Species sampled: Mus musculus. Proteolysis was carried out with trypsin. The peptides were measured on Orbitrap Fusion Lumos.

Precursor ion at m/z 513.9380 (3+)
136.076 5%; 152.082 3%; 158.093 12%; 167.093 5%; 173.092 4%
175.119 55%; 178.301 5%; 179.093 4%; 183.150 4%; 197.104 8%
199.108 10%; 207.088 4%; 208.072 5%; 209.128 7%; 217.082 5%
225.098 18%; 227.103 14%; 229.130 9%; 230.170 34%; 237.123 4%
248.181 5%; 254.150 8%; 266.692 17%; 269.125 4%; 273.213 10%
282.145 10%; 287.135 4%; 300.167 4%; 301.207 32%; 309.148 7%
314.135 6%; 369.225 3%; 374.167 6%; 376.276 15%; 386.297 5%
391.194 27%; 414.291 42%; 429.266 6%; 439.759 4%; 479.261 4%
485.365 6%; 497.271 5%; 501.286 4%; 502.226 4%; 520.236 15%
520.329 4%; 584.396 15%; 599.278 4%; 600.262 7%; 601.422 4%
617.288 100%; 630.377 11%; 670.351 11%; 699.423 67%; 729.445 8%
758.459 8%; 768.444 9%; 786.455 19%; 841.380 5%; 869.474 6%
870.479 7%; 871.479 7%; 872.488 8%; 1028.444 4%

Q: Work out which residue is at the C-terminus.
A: Arginine (R)

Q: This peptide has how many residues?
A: 12 amino acid residues.

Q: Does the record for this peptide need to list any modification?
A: Yes. Reportable: a TMT 6/10/11-plex tag on the N-terminus.

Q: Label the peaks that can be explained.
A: y1 +R = 175.119 | y3 +SE = 391.194 | y4 +E = 520.236 | y5 +P = 617.288 | y5^2 = 309.148 | y7 +SH = 841.380 | b1 +[+229.1629]-A = 301.207 | b2 +L = 414.291 | b4 +VA = 584.396 | b5 +D = 699.423 | b6 +S = 786.455 | y1-17 = 158.093 | y2-17 = 287.135 | y3-17 = 374.167 | y4-18 = 502.226 | y5-18 = 599.278 | y5-17 = 600.262 | b6-18 = 768.444 | a1 = 273.213 | a2 = 386.297 | a3 = 485.365 | a6 = 758.459 | internal-SH-28 = 197.104 | internal-PE-28 = 199.108 | internal-SH-18 = 207.088 | internal-ES = 217.082 | internal-SH = 225.098 | internal-PE = 227.103 | internal-PES = 314.135 | tag ion = 230.170

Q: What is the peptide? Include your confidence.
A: {"[+229.1629]-ALVADSHPESER": "firm, 99%"}

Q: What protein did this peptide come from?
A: Spectrin beta chain, non-erythrocytic 1 (Sptbn1, Q62261), residues 1657 to 1668.

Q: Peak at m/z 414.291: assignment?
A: The peak at m/z 414.291 is b2: the first 2 residues (AL), charge 1+.

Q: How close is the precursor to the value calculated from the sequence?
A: The error is +1.9 ppm, given a calculated m/z of 513.9370.

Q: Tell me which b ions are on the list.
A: b1, b2, b4, b5 and b6.